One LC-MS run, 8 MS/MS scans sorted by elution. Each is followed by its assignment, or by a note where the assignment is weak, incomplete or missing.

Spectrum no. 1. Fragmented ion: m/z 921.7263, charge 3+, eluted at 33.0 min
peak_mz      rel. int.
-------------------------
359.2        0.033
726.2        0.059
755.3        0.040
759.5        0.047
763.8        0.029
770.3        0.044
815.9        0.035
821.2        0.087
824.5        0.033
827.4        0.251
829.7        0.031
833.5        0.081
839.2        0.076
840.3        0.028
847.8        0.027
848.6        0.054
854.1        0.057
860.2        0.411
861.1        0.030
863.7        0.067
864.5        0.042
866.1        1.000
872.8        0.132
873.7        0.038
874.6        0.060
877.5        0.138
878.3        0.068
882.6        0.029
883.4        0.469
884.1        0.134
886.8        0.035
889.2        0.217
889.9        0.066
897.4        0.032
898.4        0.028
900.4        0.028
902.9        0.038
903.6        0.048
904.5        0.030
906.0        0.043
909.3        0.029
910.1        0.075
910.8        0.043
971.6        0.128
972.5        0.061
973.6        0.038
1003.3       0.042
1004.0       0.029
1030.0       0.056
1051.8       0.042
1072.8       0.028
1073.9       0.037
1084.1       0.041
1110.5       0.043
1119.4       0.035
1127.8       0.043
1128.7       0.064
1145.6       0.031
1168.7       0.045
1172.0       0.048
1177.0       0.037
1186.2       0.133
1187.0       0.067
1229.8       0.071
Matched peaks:
y(3)	359.2
y(7)	759.5
y(24)-98(3+)	833.5
y(24)(3+)	866.1
y(8)	874.6
y(16)(2+)	884.1
parent-98(3+)	889.2
y(17)-98(2+)	903.6
y(9)	971.6
y(9) 13C	972.5
y(22)(2+)	1186.2
y(23)(2+)	1229.8
Suggested sequence: APHSPESPGHSDNPQSS(ph)PDSLEASPR
How sure: 0.65
Lower-ranked matches: APHSPESPGHSDNPQS(ph)SPDSLEASPR (confidence 0.10); APHSPES(ph)PGHSDNPQSSPDSLEASPR (confidence 0.05); something else (confidence 0.20)

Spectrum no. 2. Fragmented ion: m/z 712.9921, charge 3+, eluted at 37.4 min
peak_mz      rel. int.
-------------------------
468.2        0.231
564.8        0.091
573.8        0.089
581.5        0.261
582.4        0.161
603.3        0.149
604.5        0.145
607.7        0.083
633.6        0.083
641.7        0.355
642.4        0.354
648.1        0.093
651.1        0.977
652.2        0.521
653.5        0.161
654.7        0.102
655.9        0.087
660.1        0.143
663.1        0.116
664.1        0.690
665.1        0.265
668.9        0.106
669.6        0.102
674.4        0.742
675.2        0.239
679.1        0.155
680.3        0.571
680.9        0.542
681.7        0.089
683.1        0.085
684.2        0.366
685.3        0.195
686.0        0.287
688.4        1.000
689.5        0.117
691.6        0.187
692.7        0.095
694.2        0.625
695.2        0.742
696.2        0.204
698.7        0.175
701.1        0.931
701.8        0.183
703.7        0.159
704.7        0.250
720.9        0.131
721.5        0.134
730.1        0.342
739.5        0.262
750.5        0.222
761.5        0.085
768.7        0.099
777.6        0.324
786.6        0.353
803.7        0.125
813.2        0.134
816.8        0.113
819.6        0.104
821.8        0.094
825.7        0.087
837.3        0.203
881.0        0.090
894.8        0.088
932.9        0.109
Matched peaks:
b(7)-98	468.2
y(7)	603.3
y(16)(2+)	651.1
parent-98(3+)	680.3
y(17)(2+)	694.2
y(18)(2+)	730.1
y(9)	761.5
y(19)(2+)	786.6
b(10)	837.3
Suggested sequence: AAS(ph)GGAALASPGPGSGSGTPTGSGGK
How sure: 0.75
Lower-ranked matches: AASGGAALAS(ph)PGPGSGSGTPTGSGGK (confidence 0.10); something else (confidence 0.15)

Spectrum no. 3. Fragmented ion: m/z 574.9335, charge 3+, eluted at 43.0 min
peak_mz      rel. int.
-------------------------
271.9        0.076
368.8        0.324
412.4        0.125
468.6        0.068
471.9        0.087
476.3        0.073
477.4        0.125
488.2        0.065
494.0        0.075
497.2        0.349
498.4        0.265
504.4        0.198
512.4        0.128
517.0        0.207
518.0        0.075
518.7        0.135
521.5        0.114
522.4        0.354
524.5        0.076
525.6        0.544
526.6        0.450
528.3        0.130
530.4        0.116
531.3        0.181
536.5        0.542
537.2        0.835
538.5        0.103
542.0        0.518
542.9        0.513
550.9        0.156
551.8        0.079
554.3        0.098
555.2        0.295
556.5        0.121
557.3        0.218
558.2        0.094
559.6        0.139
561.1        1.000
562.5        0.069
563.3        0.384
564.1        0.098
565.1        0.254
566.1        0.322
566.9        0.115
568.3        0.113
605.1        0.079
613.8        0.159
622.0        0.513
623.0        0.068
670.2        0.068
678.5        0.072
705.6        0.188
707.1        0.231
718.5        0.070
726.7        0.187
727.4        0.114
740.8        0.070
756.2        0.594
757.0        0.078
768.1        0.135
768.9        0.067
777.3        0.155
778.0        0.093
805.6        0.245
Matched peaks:
y(7)(2+)	368.8
y(8)(2+)	412.4
y(4)	497.2
b(12)-98(2+)	565.1
y(5)	568.3
b(5)	605.1
b(12)(2+) or b(13)-98(2+)	613.8
y(7)-18	718.5
Suggested sequence: ENPPS(ph)PPTSPAAPQPR
How sure: 0.80
Lower-ranked matches: something else (confidence 0.20)

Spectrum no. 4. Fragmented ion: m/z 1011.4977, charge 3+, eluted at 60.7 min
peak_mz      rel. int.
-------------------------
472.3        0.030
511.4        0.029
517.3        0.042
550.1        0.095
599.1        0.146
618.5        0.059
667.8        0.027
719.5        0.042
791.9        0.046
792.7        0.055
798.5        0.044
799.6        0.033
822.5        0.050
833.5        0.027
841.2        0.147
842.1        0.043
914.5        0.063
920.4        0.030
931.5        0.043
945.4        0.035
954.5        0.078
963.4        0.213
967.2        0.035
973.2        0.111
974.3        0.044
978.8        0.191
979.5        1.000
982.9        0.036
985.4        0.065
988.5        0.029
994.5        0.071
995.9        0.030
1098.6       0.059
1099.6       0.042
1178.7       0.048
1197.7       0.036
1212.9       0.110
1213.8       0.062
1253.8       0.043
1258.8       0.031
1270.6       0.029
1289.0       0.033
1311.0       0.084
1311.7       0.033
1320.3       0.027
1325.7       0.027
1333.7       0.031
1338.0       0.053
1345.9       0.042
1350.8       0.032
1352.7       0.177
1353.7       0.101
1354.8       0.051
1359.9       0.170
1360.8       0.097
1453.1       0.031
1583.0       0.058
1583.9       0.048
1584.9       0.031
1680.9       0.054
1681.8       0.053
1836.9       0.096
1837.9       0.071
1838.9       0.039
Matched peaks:
y(5)	511.4
b(5)	517.3
y(11)-98(2+) or y(10)(2+)	550.1
y(11)(2+)	599.1
y(15)-98(2+)	791.9
b(8)	798.5
y(8)-98	833.5
y(15)(2+)	841.2
y(8)-17	914.5
y(8)	931.5
parent-98(3+)	978.8
y(9)-17	985.4
b(10)	994.5
y(11)-98	1098.6
b(24)-98(2+)	1212.9
b(13)	1253.8
y(24)(2+)	1258.8
y(26)-98(2+)	1289.0
b(26)-98(2+)	1311.0
y(12)	1325.7
b(14)	1352.7
b(14) 13C	1353.7
b(26)(2+)	1359.9
y(15)-98	1583.0
y(15)	1680.9
b(18)	1836.9
b(18) 13C	1837.9
Suggested sequence: RSDSAPPSPVSATVPEEEPPAPRS(ph)PVPAK
How sure: 0.99

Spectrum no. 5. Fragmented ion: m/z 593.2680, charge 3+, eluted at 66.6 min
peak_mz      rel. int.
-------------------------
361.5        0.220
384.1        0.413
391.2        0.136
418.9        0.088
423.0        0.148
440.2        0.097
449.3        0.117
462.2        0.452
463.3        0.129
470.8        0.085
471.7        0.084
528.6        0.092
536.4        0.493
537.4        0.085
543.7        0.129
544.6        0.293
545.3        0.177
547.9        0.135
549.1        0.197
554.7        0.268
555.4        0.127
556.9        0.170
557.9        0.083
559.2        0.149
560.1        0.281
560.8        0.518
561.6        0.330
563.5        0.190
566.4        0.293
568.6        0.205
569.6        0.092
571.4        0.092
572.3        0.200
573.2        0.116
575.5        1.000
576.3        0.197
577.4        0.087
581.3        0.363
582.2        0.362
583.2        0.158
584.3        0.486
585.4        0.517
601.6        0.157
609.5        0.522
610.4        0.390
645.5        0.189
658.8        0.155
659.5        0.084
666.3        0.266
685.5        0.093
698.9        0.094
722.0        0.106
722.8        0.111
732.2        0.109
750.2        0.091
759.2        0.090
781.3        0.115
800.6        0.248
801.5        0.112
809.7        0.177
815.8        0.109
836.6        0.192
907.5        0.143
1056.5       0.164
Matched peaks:
y(3)	391.2
y(7)(2+)	418.9
b(7)-98(2+)	423.0
y(4)	462.2
y(4) 13C	463.3
b(9)-98(2+)	536.4
y(9)(2+)	556.9
parent-98(3+)	560.8
b(9)(2+)	585.4
y(5)	609.5
b(11)-98(2+)	645.5
b(10)(2+)	658.8
b(5)	666.3
b(12)(2+)	759.2
y(7)	836.6
b(8)	1056.5
Suggested sequence: RLS(ph)TQFENLM(ox)AESR
How sure: 0.80
Lower-ranked matches: RLST(ph)QFENLM(ox)AESR (confidence 0.20)

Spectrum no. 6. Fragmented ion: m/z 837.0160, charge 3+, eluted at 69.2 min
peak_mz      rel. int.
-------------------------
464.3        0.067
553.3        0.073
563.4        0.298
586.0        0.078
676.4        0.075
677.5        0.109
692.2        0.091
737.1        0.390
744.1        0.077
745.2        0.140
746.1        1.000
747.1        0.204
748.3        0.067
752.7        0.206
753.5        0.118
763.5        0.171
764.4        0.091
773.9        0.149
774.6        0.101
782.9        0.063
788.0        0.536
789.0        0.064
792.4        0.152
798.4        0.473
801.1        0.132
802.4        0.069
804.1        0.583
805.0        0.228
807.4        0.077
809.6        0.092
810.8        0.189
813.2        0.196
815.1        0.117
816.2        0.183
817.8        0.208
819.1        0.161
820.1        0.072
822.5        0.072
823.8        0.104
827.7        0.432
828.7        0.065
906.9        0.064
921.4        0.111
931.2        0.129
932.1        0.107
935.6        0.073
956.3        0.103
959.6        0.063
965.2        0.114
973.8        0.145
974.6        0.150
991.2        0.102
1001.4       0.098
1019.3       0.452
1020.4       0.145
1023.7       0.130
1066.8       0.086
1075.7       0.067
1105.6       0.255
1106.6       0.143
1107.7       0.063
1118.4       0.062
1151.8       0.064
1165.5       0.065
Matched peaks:
y(4)	464.3
y(5)	563.4
y(6)	676.4
y(14)-18(2+)	737.1
y(14)(2+)	746.1
y(7)	763.5
y(7) 13C	764.4
b(14)(2+)	788.0
parent-98(3+)	804.1
b(8)-98	822.5
b(9)-98	921.4
y(9)	935.6
b(18)-18(2+)	965.2
b(9)-18	1001.4
b(9)	1019.3
b(9) 13C	1020.4
b(19)(2+)	1023.7
y(11)	1165.5
Suggested sequence: AS(ph)SSRSS(ph)PVPIDDDTASIVSSDR
How sure: 0.20
Lower-ranked matches: ASS(ph)SRSS(ph)PVPIDDDTASIVSSDR (confidence 0.15); ASSS(ph)RSS(ph)PVPIDDDTASIVSSDR (confidence 0.15); ASSSRS(ph)S(ph)PVPIDDDTASIVSSDR (confidence 0.10); something else (confidence 0.40)

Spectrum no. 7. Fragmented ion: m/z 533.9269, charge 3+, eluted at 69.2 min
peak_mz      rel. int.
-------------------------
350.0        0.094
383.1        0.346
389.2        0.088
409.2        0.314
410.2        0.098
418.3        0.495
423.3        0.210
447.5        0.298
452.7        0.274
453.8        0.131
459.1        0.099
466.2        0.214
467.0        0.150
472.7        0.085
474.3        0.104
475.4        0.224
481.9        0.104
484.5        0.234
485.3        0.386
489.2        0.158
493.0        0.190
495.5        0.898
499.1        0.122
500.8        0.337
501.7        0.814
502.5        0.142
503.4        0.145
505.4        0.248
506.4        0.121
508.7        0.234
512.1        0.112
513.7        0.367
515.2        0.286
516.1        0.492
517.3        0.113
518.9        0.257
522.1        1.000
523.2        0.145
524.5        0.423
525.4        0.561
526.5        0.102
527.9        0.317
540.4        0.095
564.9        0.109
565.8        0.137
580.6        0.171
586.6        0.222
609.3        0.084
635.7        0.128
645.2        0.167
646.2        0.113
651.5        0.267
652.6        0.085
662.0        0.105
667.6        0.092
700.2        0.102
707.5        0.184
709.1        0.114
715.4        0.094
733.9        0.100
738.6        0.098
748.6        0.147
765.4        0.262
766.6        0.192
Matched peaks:
b(7)(2+) or b(8)-98(2+)	383.1
b(4)	409.2
b(4) 13C	410.2
y(7)(2+)	418.3
y(3)	423.3
b(9)(2+)	475.4
parent-98(3+)	501.7
y(5)	651.5
y(5) 13C	652.6
y(6)	738.6
b(7)	765.4
Suggested sequence: SGS(ph)PKLDPSEVYLK
How sure: 0.75
Lower-ranked matches: S(ph)GSPKLDPSEVYLK (confidence 0.20)

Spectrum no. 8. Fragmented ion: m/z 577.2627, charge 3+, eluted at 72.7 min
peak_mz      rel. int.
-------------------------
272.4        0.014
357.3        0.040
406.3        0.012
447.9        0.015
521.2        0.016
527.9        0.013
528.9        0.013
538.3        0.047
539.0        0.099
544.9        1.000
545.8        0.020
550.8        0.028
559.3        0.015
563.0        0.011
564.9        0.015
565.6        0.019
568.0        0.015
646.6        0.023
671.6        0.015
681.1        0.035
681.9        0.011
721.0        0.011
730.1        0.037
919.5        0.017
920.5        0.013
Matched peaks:
b(6)-98(2+)	357.3
parent-98(3+)	544.9
y(11)-98(2+)	681.1
Suggested sequence: RDS(ph)RTDTFSYVFR
How sure: 0.65
Lower-ranked matches: RDSRT(ph)DTFSYVFR (confidence 0.25)

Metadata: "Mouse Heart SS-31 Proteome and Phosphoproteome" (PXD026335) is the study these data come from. Taxonomy: Mus musculus. The sample: material: heart; extract: phosphopeptide enrichment (Fe-IMAC); method: LTQ Orbitrap Velos, CID ion trap MS/MS. Protease: trypsin. The fragments were produced by CID. Fragment m/z values are accurate only to about 0.5.